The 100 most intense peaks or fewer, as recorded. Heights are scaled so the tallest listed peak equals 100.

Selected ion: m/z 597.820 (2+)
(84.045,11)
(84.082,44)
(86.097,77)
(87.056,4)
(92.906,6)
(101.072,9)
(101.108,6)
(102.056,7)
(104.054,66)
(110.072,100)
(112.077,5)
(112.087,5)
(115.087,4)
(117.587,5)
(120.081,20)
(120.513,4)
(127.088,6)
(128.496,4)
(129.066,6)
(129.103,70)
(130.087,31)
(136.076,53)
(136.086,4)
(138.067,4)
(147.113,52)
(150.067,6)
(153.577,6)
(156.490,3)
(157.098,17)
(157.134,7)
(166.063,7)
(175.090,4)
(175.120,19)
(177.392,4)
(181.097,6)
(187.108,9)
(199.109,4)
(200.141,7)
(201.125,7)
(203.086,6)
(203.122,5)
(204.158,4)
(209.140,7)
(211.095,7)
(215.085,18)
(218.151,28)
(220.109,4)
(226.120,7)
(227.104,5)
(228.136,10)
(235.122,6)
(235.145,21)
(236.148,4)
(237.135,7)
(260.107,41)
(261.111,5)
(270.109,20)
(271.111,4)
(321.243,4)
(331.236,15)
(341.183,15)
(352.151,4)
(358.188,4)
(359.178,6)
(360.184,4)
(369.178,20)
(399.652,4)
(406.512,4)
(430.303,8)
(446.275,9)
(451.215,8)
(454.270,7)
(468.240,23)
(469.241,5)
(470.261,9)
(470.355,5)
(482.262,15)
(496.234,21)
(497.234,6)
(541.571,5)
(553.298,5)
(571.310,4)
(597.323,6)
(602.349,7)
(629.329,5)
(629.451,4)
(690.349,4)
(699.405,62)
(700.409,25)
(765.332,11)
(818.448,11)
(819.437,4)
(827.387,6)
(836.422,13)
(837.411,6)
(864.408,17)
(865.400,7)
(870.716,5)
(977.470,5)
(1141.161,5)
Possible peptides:
- GAMVHPGDVLAK	99%
Modified residues: none; Formula: C52H87N15O15S; Calculated mass: 1193.6227 Da; Bonds covered: 9 of 11; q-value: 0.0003; Residues the ladder does not order: G1-A2, G7-D8
Peak labels: K-NH3 immonium 84.08, L/I immonium 86.10, a2 101.07, K immonium 101.11, M immonium 104.05, H immonium 110.07, b2 129.07, y1-H2O 129.10, y1-NH3 130.09, y1 147.11, int AM-CO 175.09, y2-H2O 200.14, y2-NH3 201.13, int AM 203.09, int VH-CO 209.14, y2 218.15, int VH 237.14, b3 260.11, b3 13C 261.11, int PGD 270.11, int PGD 13C 271.11, y3 331.24, b4 359.18, int PGDV 369.18, y4 430.30, a5 468.24, a5 13C 469.24, int PGDVL 482.26, b5 496.23, b5 13C 497.23, int PGDVLA 553.30, y6 602.35, y7 699.41, y7 13C 700.41, b8 765.33, y8-H2O 818.45, y8-NH3 819.44, b9 864.41

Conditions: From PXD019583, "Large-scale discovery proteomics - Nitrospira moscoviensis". Source species: Nitrospira moscoviensis. Recorded for this sample: strain: M-1; genome: NZ_CP011801.1; material: cells; medium: NOB mineral salts medium with nitrite; setting: membrane bioreactor, steady state; extract: membrane protein fraction (DDM solubilised). Proteins were proteolysed with trypsin. Instrument = Q Exactive.